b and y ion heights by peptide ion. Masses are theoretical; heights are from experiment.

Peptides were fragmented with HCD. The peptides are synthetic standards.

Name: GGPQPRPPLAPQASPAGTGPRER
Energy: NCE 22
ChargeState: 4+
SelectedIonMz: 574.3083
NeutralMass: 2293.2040
peakList:
  340.16: 50  # b4
  441.90: 1000  # y13 3+
  450.76: 20  # b9 2+
  465.58: 80  # y14 3+
  470.75: 40  # y9 2+
  486.27: 180  # b10 2+
  514.27: 50  # y10 2+
  534.80: 20  # b11 2+
  549.79: 100  # y11 2+
  567.97: 20  # y17 3+
  593.32: 10  # b6
  598.83: 20  # b12 2+
  613.82: 50  # y12 2+
  634.35: 20  # b13 2+
  652.36: 370  # y19 3+
  662.34: 310  # y13 2+
  695.04: 20  # y20 3+
  697.86: 30  # y14 2+
  900.51: 30  # b9
  971.54: 290  # b10

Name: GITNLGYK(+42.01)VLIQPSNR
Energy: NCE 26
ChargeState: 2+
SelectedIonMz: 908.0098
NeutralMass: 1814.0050
peakList:
  171.11: 30  # b2
  175.12: 30  # y1
  272.16: 30  # b3
  289.16: 20  # y2
  376.19: 20  # y3
  386.20: 90  # b4
  473.25: 1000  # y4
  499.29: 130  # b5
  556.31: 40  # b6
  601.31: 650  # y5
  714.39: 310  # y6
  715.41: 40  # y12 2+
  719.37: 70  # b7
  772.43: 10  # y13 2+
  822.96: 10  # y14 2+
  827.47: 450  # y7
  889.48: 70  # b8
  926.54: 330  # y8
  988.55: 90  # b9
  1096.65: 260  # y9
  1101.63: 90  # b10
  1214.71: 90  # b11
  1259.71: 150  # y10
  1316.73: 520  # y11
  1342.77: 40  # b12
  1429.82: 60  # y12
  1543.86: 20  # y13

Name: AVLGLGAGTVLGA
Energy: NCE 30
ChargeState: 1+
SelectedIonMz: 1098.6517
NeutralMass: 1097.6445
peakList:
  171.11: 164  # b2
  260.16: 197  # y3
  284.20: 279  # b3
  341.22: 1000  # b4
  454.30: 558  # b5
  511.32: 590  # b6
  582.36: 688  # b7
  639.38: 492  # b8
  645.36: 262  # y8
  740.43: 541  # b9
  839.50: 213  # b10

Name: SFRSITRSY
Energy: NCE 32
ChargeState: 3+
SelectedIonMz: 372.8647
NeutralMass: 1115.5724
peakList:
  182.08: 210  # y1
  196.11: 40  # b3 2+
  269.11: 90  # y2
  391.21: 250  # b3
  424.74: 80  # b7 2+
  425.21: 150  # y3
  441.74: 370  # y7 2+
  478.24: 250  # b4
  515.28: 850  # y8 2+
  526.26: 1000  # y4
  591.32: 30  # b5
  639.35: 80  # y5
  726.38: 210  # y6

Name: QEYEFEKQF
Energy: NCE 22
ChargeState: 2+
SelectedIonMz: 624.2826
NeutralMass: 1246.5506
peakList:
  166.09: 680  # y1
  258.11: 700  # b2
  294.14: 480  # y2
  349.68: 20  # y5 2+
  414.20: 20  # y6 2+
  421.17: 230  # b3
  422.24: 660  # y3
  477.71: 80  # b7 2+
  495.73: 240  # y7 2+
  541.74: 440  # b8 2+
  550.21: 200  # b4
  551.28: 530  # y4
  697.28: 130  # b5
  698.35: 1000  # y5
  826.33: 240  # b6
  827.39: 490  # y6
  954.42: 460  # b7
  990.46: 980  # y7
  1082.48: 140  # b8
  1119.50: 100  # y8

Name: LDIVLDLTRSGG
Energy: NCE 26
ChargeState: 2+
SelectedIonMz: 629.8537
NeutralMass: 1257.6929
peakList:
  220.09: 80  # y3
  229.12: 300  # b2
  342.20: 750  # b3
  376.19: 140  # y4
  441.27: 470  # b4
  477.24: 260  # y5
  515.80: 60  # y10 2+
  554.35: 90  # b5
  573.31: 70  # y11 2+
  590.33: 260  # y6
  592.34: 30  # b11 2+
  669.38: 100  # b6
  705.35: 730  # y7
  782.47: 30  # b7
  818.44: 1000  # y8
  917.51: 440  # y9
  1030.59: 120  # y10
  1039.61: 80  # b9
  1145.62: 60  # y11

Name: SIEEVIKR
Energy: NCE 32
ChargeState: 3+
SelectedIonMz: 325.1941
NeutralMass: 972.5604
peakList:
  175.12: 1000  # y1
  201.12: 100  # b2
  208.65: 50  # y3 2+
  258.19: 70  # y4 2+
  303.21: 510  # y2
  322.71: 20  # y5 2+
  387.23: 30  # y6 2+
  416.30: 700  # y3
  515.37: 510  # y4
  644.41: 240  # y5
  773.45: 150  # y6

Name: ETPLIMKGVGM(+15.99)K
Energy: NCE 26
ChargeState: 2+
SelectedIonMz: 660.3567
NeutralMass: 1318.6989
peakList:
  147.11: 19  # y1
  231.10: 37  # b2
  351.17: 37  # y3
  440.24: 19  # y8 2+
  441.23: 37  # b4
  507.26: 56  # y5
  545.31: 1000  # y10 2+
  554.32: 37  # b5
  595.84: 74  # y11 2+
  635.35: 37  # y6
  766.40: 130  # y7
  879.48: 93  # y8
  992.56: 37  # y9
  1089.62: 111  # y10

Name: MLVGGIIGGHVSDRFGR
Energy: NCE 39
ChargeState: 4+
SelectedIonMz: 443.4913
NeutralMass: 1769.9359
peakList:
  175.12: 690  # y1
  245.13: 240  # b2
  268.16: 120  # y4 2+
  363.18: 50  # y10 3+
  369.19: 50  # y6 2+
  379.21: 190  # y3
  418.72: 90  # y7 2+
  458.24: 40  # b5
  487.25: 70  # y8 2+
  515.76: 170  # y9 2+
  535.31: 170  # y4
  544.27: 1000  # y10 2+
  600.82: 710  # y11 2+
  657.36: 60  # y12 2+
  685.87: 100  # y13 2+
  714.38: 480  # y14 2+
  737.37: 70  # y6

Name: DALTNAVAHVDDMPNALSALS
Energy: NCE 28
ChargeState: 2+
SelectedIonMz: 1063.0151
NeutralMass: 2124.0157
peakList:
  187.07: 20  # b2
  219.13: 100  # y2
  290.17: 20  # y3
  300.16: 30  # b3
  377.20: 70  # y4
  401.20: 40  # b4
  490.29: 40  # y5
  586.28: 50  # b6
  611.79: 30  # b12 2+
  685.35: 30  # b7
  725.84: 30  # b14 2+
  756.39: 20  # b8
  772.42: 170  # y8
  782.86: 160  # b15 2+
  818.38: 1000  # b16 2+
  874.92: 210  # b17 2+
  893.45: 40  # b9
  903.46: 20  # y9
  918.43: 130  # b18 2+
  953.95: 80  # b19 2+
  992.52: 70  # b10
  1010.49: 60  # b20 2+
  1107.54: 60  # b11
  1222.57: 130  # b12
  1353.61: 440  # b13
  1635.74: 20  # b16